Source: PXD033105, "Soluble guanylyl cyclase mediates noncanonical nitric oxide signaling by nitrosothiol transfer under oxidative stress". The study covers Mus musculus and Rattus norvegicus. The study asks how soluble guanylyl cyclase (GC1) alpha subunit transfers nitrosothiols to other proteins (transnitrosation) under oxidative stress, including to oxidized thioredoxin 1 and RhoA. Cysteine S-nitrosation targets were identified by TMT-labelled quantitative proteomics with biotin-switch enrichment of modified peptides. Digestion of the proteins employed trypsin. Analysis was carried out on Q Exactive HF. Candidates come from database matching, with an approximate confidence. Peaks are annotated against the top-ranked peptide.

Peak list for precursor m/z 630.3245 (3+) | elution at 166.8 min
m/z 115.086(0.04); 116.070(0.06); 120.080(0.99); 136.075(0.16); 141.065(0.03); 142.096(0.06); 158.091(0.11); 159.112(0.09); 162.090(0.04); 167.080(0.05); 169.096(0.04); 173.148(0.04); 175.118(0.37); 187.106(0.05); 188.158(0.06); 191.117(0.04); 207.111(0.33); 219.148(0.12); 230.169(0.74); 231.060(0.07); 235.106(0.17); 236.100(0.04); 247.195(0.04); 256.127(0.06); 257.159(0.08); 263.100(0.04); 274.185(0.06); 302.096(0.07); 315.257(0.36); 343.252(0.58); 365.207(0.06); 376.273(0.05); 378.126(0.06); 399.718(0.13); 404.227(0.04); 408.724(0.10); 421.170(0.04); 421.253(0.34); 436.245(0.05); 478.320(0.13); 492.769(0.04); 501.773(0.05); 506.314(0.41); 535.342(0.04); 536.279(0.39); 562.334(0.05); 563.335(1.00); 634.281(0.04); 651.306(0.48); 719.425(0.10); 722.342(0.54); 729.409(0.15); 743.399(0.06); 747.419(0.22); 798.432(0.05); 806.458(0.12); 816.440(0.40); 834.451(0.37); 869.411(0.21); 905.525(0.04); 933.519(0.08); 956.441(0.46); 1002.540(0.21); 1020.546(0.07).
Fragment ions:
imm(F)	120.080
imm(Y)	136.075
y1-NH3+	158.091
SV-CO internal	159.112
SV-H2O internal	169.096
y1+	175.118
SV internal	187.106
SF-CO internal	207.111
tag ion	230.169
DD internal	231.060
SF internal	235.106
y2-NH3+	257.159
DF internal	263.100
y2+	274.185
ADD internal	302.096
a1+	315.257
b1+	343.252
DDF internal	378.126
y3-NH3+	404.227
SFAD internal	421.170
y3+	421.253
a2+	478.320
b2+	506.314
a3+	535.342
y4+	536.279
b3+	563.335
y5-NH3+	634.281
y5+	651.306
a5+	719.425
y6+	722.342
b5-H2O+	729.409
b5+	747.419
a6+	806.458
b6-H2O+	816.440
b6+	834.451
y7+	869.411
a7+	905.525
b7+	933.519
y8+	956.441
b8-H2O+	1002.540
b8+	1020.546
Rank 1: (+229.16)-LYGPSSVSFADDFVR
Certainty: 99%
PTMs: a TMT 6/10/11-plex tag on the N-terminus
Bonds covered: 13 of 14
Precursor neutral mass: 1887.952 Da
Residues whose order the peaks leave open: P4-S5